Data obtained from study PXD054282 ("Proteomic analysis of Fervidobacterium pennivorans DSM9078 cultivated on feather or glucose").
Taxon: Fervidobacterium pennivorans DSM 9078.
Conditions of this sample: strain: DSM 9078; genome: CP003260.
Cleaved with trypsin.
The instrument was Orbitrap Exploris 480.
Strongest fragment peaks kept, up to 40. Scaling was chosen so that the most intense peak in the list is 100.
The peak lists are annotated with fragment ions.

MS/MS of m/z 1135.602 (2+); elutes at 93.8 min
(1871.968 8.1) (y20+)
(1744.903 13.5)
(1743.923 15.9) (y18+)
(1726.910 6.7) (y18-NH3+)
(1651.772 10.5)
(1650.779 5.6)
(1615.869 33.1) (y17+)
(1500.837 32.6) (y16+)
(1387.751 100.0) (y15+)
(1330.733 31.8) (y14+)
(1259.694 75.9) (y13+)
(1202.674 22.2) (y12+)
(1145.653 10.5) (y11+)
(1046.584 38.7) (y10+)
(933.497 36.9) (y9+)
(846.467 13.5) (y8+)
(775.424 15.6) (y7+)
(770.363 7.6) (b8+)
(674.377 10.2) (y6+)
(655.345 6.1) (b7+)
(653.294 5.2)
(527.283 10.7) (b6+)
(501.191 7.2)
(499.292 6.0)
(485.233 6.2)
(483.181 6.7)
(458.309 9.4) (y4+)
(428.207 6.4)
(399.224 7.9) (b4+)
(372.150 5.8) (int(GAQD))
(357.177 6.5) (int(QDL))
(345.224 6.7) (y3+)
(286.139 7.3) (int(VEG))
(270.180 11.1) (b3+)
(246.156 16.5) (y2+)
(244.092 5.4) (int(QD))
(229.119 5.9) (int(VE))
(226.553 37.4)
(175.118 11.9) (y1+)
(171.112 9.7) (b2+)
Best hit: GLVEGAQDLGAGGVLSATSELVAR, probability 0.99
PTMs: none
Elemental formula: C96H164N28O35
Bond coverage: 20 of 23
Source protein: Phosphoribosylformylglycinamidine synthase subunit PurL (purL, H9UD59)
Position in protein: 227-250
Taxon: Fervidobacterium pennivorans
Order not shown by the fragments: G1-L2, G5-A6, S19-E20